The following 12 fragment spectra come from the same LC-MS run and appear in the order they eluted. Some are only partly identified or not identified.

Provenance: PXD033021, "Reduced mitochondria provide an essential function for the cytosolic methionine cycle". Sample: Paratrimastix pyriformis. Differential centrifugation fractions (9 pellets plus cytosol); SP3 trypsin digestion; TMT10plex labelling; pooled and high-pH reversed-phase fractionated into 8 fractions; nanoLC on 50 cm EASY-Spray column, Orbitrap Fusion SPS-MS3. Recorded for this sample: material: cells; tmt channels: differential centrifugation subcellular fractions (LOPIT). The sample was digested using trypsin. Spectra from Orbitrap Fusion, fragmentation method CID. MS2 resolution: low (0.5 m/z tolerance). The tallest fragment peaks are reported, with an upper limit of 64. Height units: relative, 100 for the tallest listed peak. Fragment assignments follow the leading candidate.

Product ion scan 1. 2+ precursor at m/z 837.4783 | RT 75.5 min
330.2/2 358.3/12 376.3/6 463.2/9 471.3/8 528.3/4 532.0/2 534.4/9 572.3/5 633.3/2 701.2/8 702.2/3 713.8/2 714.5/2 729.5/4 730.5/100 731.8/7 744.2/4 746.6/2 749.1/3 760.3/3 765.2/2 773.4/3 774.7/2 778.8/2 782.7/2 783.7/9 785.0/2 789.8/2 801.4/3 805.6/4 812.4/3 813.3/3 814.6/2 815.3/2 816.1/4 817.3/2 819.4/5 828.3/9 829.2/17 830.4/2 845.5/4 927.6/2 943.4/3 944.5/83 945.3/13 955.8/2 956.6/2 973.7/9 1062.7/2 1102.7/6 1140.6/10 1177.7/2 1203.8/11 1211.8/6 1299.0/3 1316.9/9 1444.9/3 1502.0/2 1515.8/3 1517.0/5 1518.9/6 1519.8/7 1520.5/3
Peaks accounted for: 376.3: y1 | 463.2: y2 | 534.4: y3 | 633.3: y4 | 730.5: y5 | 845.5: y6 | 973.7: y7 | 1102.7: y8 | 1203.8: y9 | 1316.9: y10 | 358.3: b1 | 471.3: b2 | 572.3: b3 | 944.5: b6 | 1140.6: b8 | 1211.8: b9 | 812.4: b5-NH3 | 927.6: b6-NH3 | 330.2: a1 | 945.3: b6 isotope
Assignment: [+229.1629]-QLTEQN[+0.9840]PVASK[+229.1629]
Match confidence: 0.98
Calculated mass: 1672.9401 Da | Cleavages seen: 10 of 10

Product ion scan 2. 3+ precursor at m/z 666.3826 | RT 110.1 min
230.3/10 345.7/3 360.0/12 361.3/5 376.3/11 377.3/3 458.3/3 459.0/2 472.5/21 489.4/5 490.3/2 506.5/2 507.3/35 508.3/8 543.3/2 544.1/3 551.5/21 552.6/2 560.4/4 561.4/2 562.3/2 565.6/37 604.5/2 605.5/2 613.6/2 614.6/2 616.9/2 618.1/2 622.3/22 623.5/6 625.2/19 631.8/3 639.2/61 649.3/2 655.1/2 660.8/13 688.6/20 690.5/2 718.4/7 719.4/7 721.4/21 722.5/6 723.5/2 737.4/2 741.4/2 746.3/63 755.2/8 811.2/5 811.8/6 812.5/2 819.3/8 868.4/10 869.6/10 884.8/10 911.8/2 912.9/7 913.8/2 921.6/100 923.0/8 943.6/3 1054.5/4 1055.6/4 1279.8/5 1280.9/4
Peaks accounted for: 376.3: y1 | 507.3: y2 | 622.3: y3 | 721.4: y4 | 868.4: y5 | 1054.5: y6 | 1279.8: y8 | 718.4: b2 | 360.0: b2++ | 943.6: b4 | 472.5: b4++ | 565.6: b5++ | 639.2: b6++ | 688.6: b7++ | 746.3: b8++ | 489.4: y2-H2O | 690.5: a2 | 377.3: y1 isotope | 508.3: y2 isotope | 623.5: y3 isotope | 722.5: y4 isotope | 1280.9: y8 isotope
Assignment: [+229.1629]-MK[+229.1629]PQWFVDMK[+229.1629]
Match confidence: 0.99
Calculated mass: 1996.1247 Da | Cleavages seen: 7 of 9

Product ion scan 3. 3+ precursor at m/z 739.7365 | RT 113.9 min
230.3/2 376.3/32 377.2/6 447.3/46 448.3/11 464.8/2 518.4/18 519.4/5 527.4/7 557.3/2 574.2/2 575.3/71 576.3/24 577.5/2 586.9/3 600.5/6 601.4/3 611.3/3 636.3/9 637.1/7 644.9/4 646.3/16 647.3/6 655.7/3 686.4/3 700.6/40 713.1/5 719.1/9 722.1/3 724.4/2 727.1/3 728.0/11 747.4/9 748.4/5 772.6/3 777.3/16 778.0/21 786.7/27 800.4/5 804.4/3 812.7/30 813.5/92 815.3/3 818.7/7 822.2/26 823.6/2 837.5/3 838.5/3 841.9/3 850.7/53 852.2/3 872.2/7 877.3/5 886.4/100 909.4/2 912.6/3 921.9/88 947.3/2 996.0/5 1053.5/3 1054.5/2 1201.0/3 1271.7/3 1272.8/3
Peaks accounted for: 376.3: y1 | 447.3: y2 | 518.4: y3 | 575.3: y4 | 646.3: y5 | 611.3: b3 | 724.4: b4 | 837.5: b5 | 1053.5: b7 | 527.4: b7++ | 1271.7: b9 | 636.3: b9++ | 700.6: b10++ | 786.7: b12++ | 822.2: b13++ | 850.7: b14++ | 886.4: b15++ | 921.9: b16++ | 557.3: y4-H2O | 800.4: y7-H2O | 777.3: b12-H2O++ | 747.4: y6 or y13++ | 377.2: y1 isotope | 448.3: y2 isotope | 519.4: y3 isotope | 576.3: y4 isotope | 647.3: y5 isotope | 1054.5: b7 isotope
Assignment: [+229.1629]-HEDLITDFAQATAGAAK[+229.1629]
Match confidence: 0.99
Calculated mass: 2216.1843 Da | Cleavages seen: 11 of 16

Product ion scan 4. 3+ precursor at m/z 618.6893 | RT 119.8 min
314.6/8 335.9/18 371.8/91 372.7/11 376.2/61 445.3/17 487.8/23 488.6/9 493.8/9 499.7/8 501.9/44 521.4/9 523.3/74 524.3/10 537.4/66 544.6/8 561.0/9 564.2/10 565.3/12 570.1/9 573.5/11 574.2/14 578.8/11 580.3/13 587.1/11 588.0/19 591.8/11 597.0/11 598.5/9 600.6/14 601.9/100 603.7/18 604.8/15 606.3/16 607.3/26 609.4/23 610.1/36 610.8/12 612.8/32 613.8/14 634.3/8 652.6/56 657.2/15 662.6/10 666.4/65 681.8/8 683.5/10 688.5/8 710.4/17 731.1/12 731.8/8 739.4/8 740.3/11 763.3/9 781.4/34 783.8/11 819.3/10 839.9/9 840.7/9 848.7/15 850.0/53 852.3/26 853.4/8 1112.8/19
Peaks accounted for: 376.2: y1 | 523.3: y2 | 652.6: y3 | 781.4: y4 | 852.3: y5 | 1112.8: y7 | 371.8: b4++ | 445.3: b5++ | 501.9: b6++ | 537.4: b7++ | 601.9: b8++ | 666.4: b9++ | 740.3: b10++ | 634.3: y3-H2O | 609.4: b3-H2O | 612.8: parent-H2O+++ | 524.3: y2 isotope | 853.4: y5 isotope
Assignment: [+229.1629]-RLQDFLAEEFK[+229.1629]
Match confidence: 0.99
Calculated mass: 1853.0453 Da | Cleavages seen: 7 of 10

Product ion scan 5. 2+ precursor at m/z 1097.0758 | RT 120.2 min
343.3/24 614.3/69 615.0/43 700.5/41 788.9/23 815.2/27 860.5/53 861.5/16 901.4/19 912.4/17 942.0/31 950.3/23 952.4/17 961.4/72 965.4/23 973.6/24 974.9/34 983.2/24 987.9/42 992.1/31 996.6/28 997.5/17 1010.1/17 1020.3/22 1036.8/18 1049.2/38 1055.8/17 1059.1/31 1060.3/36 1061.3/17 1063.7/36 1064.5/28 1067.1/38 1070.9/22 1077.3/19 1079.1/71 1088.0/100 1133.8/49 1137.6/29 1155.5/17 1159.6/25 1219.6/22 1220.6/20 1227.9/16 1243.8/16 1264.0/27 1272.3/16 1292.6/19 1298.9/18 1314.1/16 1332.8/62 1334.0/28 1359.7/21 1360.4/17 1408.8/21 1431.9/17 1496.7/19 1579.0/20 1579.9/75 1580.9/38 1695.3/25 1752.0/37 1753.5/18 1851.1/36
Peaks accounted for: 901.4: y7 | 1219.6: y10 | 1332.8: y11 | 1431.9: y12 | 1579.0: y13 | 343.3: b1 | 614.3: b4 | 860.5: b6 | 973.6: b7 | 1133.8: b8 | 1088.0: parent-H2O++ | 861.5: b6 isotope | 1334.0: y11 isotope
Assignment: [+229.1629]-IVGDFVLC[+57.0215]SAYSHELPR selected as M+1
Match confidence: 0.99
Calculated mass: 2191.1299 Da | Cleavages seen: 7 of 16

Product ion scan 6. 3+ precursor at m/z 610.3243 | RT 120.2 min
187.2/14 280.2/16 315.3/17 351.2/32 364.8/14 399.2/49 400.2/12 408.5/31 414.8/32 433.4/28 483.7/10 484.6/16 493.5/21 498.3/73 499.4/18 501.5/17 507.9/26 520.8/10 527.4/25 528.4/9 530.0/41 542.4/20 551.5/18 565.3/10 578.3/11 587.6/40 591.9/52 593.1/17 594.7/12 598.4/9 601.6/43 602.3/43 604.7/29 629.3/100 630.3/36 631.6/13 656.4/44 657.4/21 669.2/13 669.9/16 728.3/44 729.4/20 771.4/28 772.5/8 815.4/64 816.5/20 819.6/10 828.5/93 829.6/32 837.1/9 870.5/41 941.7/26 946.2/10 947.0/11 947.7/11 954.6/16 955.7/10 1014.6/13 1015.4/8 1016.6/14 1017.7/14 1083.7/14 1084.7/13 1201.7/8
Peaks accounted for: 399.2: y3 | 498.3: y4 | 629.3: y5 | 728.3: y6 | 364.8: y6++ | 815.4: y7 | 408.5: y7++ | 501.5: y8++ | 530.0: y9++ | 587.6: y10++ | 527.4: b3 | 656.4: b4 | 771.4: b5 | 1014.6: b7 | 507.9: b7++ | 551.5: b8++ | 520.8: y9-H2O++ | 578.3: y10-H2O++ | 542.4: b8-H2O++ | 591.9: b9-H2O++ | 315.3: a1 or y5++ | 400.2: y3 isotope | 528.4: b3 isotope | 630.3: y5 isotope | 657.4: b4 isotope | 729.4: y6 isotope | 772.5: b5 isotope | 816.5: y7 isotope | 1015.4: b7 isotope
Assignment: [+229.1629]-LALEN[+0.9840]GWSVMVSHR
Match confidence: 0.98
Calculated mass: 1827.9504 Da | Cleavages seen: 9 of 13

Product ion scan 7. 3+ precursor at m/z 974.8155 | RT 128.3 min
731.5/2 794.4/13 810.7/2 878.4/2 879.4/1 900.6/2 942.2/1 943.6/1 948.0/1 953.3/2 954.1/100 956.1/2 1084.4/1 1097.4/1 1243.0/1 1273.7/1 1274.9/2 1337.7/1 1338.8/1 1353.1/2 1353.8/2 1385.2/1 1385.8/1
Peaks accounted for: 794.4: y10++ | 954.1: b13++
Assignment: [+229.1629]-AEEW[+3.9949]EVM[+15.9949]PDLFFYREPEEK[+229.1629]
Match confidence: 0.35

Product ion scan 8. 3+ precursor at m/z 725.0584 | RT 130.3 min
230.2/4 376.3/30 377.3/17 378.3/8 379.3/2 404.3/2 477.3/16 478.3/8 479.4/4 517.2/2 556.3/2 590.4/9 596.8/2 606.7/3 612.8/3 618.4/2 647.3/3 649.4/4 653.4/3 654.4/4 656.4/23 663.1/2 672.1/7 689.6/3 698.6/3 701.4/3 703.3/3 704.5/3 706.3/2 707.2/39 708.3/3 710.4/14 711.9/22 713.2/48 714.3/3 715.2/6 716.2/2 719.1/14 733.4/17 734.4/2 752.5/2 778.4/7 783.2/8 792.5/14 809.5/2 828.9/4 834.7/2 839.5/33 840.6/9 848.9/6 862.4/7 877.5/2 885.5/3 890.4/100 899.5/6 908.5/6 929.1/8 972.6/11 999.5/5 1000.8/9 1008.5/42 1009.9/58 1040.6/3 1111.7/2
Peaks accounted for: 376.3: y1 | 477.3: y2 | 590.4: y3 | 1040.6: y7 | 1111.7: y8 | 556.3: y8++ | 612.8: y9++ | 656.4: y10++ | 778.4: y12++ | 828.9: y13++ | 885.5: y14++ | 929.1: y15++ | 404.3: b2 | 517.2: b3 | 618.4: b4 | 733.4: b5 | 862.4: b6 | 792.5: b13++ | 848.9: b14++ | 899.5: b15++ | 701.4: y4-H2O | 711.9: y11-H2O++ | 890.4: b15-H2O++ | 734.4: b5 isotope
Assignment: [+229.1629]-SSLTDESLAGLEEITK[+229.1629] with a sodium ion in place of a proton (+21.982 Da) (unlocalised)
Match confidence: 0.90

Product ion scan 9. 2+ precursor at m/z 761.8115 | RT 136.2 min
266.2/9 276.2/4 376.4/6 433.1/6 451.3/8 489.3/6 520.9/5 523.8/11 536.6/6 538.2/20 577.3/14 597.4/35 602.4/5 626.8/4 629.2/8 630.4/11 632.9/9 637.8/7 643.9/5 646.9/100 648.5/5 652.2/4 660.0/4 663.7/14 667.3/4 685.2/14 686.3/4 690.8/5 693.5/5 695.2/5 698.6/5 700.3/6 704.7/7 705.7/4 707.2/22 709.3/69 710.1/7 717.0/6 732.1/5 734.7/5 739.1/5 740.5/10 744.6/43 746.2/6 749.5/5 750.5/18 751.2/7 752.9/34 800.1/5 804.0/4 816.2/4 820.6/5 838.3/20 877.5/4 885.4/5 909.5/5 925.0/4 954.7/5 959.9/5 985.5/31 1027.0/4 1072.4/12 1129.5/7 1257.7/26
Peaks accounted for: 266.2: y2 | 451.3: y4 | 538.2: y5 | 685.2: y6 | 816.2: y7 | 707.2: b3 | 838.3: b4 | 985.5: b5 | 1072.4: b6 | 1129.5: b7 | 1257.7: b8 | 667.3: y6-H2O | 752.9: parent-H2O++ | 686.3: y6 isotope
Assignment: [+229.1629]-MC[+57.0215]WMFSGQC[+57.0215]S
Match confidence: 0.99
Calculated mass: 1521.6076 Da | Cleavages seen: 6 of 9

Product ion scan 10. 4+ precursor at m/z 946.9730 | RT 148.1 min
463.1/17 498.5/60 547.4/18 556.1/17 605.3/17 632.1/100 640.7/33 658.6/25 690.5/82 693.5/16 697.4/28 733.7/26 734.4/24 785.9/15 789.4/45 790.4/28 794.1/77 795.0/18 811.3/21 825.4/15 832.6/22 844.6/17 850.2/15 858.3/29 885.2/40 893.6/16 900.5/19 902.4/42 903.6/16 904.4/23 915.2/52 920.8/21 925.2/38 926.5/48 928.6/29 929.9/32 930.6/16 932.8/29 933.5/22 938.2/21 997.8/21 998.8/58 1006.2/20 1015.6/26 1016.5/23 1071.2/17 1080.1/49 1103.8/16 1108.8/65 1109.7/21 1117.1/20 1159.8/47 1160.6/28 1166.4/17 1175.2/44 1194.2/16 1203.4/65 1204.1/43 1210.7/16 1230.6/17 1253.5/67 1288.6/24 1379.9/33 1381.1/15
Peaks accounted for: 547.4: y5 | 789.4: y7 | 902.4: y8 | 1015.6: y9 | 844.6: y15++ | 1159.8: y20++ | 1203.4: y21++ | 1288.6: y23++ | 697.4: b5 | 1108.8: b9 | 1379.9: b12 | 790.4: y7 isotope | 903.6: y8 isotope | 1109.7: b9 isotope
Assignment: [+229.1629]-ELPAGINAITAVSC[+57.0215]YSGYNQEDSVILNQSAVDR selected as M+1
Match confidence: 0.60
Other possibilities: [+229.1629]-ELPAGINAITAVSC[+57.0215]YSGYN[+0.9840]QEDSVILNQSAVDR (prob. 0.10); [+229.1629]-ELPAGINAITAVSC[+57.0215]YSGYNQ[+0.9840]EDSVILNQSAVDR (prob. 0.10); [+229.1629]-ELPAGIN[+0.9840]AITAVSC[+57.0215]YSGYNQEDSVILNQSAVDR (prob. 0.05)

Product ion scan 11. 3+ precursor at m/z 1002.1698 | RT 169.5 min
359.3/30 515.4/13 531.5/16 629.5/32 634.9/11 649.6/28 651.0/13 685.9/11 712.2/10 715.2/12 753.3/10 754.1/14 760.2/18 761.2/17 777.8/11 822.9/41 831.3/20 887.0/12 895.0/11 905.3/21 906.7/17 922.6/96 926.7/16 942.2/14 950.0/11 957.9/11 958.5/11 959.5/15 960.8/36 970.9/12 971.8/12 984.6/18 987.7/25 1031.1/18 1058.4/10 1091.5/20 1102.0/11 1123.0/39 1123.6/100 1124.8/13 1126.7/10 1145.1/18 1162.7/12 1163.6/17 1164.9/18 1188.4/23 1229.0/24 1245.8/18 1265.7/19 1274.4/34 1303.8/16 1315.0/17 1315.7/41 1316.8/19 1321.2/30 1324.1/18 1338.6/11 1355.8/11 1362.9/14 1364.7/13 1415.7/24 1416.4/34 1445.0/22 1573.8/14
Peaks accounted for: 359.3: y3 | 515.4: y5 | 629.5: y6 | 831.3: y8 | 959.5: y9 | 895.0: y17++ | 1126.7: y21++ | 753.3: b5 | 987.7: b7 | 1315.7: b10 | 1445.0: b11 | 1573.8: b12 | 822.9: b13++ | 887.0: b14++ | 922.6: b15++ | 1123.0: b19++ | 1245.8: b21++ | 1274.4: b22++ | 1415.7: b25++ | 1316.8: b10 isotope
Assignment: [+229.1629]-GFGYVSFQTVEQ[+0.9840]AQAAMQAMNGVAIR
Match confidence: 0.75
Other possibilities: [+229.1629]-GFGYVSFQ[+0.9840]TVEQAQAAMQAMNGVAIR (prob. 0.05)

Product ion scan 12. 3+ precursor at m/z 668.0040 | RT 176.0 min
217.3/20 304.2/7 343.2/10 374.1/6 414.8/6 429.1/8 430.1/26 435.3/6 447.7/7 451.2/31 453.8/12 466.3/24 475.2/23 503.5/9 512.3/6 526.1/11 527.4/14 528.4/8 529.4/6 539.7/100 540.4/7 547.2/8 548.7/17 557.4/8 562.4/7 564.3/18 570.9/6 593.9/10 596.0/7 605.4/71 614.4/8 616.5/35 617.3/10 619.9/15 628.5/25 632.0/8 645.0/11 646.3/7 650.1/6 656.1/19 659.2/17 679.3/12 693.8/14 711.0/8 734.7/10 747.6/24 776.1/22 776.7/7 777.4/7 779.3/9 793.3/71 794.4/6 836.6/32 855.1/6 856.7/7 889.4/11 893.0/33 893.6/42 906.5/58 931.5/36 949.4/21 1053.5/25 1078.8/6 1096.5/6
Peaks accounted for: 304.2: y2 | 451.2: y3 | 564.3: y4 | 679.3: y5 | 793.3: y6 | 906.5: y7 | 453.8: y7++ | 1053.5: y8 | 527.4: y8++ | 570.9: y9++ | 628.5: y10++ | 693.8: y11++ | 616.5: b4 | 747.6: b5 | 949.4: b7 | 1096.5: b8 | 548.7: b8++ | 605.4: b9++ | 547.2: y4-NH3 | 889.4: y7-NH3 | 931.5: b7-H2O | 466.3: b7-H2O++ | 539.7: b8-H2O++ | 711.0: b11-H2O++ | 475.2: b7++ or a3 | 617.3: b4 isotope | 794.4: y6 isotope
Assignment: [+229.1629]-AMAIMN[+0.9840]SFINDIFER
Match confidence: 0.95
Calculated mass: 2000.9903 Da | Cleavages seen: 10 of 14